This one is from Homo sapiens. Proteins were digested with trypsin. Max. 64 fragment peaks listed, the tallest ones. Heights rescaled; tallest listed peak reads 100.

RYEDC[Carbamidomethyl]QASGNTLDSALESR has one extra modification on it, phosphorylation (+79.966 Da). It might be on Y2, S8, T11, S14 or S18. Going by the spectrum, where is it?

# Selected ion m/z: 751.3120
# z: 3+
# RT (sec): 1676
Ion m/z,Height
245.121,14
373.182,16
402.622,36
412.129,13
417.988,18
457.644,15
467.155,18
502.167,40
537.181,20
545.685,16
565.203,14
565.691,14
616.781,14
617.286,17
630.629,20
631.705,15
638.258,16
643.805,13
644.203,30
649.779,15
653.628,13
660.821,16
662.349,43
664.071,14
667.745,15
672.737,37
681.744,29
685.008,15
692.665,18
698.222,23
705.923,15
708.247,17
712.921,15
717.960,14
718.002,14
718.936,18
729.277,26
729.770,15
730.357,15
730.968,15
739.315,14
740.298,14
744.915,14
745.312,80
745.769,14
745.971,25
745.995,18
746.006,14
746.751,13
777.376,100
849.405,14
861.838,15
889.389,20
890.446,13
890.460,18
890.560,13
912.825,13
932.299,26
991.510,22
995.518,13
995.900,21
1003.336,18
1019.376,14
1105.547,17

The answer is Y2, corresponding to RY[Phospho]EDC[Carbamidomethyl]QASGNTLDSALESR. Take b5++ at 402.622, b7++ at 502.167 and b4+ at 644.203: this evidence fits Y2 and not S8. A fit to b5++ at 402.622, b7++ at 502.167 and b4+ at 644.203 is obtained with Y2 and not with T11. Judged by b7++ at 502.167, y6+ at 662.349 and y7+ at 777.376, the fit is to Y2 and not to S14.

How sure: near certain, 99%
Fragment matches:
245.12  y2-NH3+
373.18  y3-H2O+
402.62  b5++
457.64  b6-H2O++
502.17  b7++
537.18  b8-NH3++
545.69  b8++
565.20  b9-H2O++
565.69  b9-NH3++
644.20  b4+
660.82  y13++
662.35  y6+
672.74  b11-H2O++
681.74  b11++
729.28  b12-H2O++
729.77  b12-NH3++
745.31  precursor-H2O+++
777.38  y7+
890.46  y8+
932.30  b6+
991.51  y9+
995.90  b17++
1003.34  b7+
1105.55  y10+